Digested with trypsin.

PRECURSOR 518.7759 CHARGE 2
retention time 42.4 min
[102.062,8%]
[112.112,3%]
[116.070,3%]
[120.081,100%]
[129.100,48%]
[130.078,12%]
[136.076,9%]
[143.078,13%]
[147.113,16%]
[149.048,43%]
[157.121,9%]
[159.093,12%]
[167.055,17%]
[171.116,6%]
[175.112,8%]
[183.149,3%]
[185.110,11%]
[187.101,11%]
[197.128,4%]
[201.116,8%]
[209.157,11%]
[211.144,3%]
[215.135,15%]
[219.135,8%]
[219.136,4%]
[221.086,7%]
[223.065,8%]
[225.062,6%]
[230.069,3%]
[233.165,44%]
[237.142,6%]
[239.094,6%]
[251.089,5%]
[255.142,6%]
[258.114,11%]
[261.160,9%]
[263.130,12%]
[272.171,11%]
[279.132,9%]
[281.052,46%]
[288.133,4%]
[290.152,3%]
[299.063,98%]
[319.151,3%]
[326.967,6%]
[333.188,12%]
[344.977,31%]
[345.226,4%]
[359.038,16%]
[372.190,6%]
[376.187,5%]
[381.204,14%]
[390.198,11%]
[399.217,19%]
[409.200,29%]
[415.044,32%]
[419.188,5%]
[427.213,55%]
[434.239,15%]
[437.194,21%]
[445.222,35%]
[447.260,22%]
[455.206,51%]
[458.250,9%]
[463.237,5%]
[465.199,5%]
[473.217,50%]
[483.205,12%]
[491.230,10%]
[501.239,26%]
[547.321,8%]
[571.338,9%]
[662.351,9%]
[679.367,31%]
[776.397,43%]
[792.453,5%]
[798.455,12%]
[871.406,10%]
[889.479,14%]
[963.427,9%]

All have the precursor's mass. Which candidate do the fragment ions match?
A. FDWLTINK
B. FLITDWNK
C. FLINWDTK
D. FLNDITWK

D = FLNDITWK. The number of matched b and y ions is 4 for A, 4 for B, 4 for C and 8 for D.

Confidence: high, 99%
Peak labels: imm F = 120.081, y_1 = 147.113, imm W = 159.093, a_2 = 233.165, b_2 = 261.160, y_2 = 333.188, y_3 = 434.239, y_4 = 547.321, y_5 = 662.351, y_6 = 776.397, y_7 = 889.479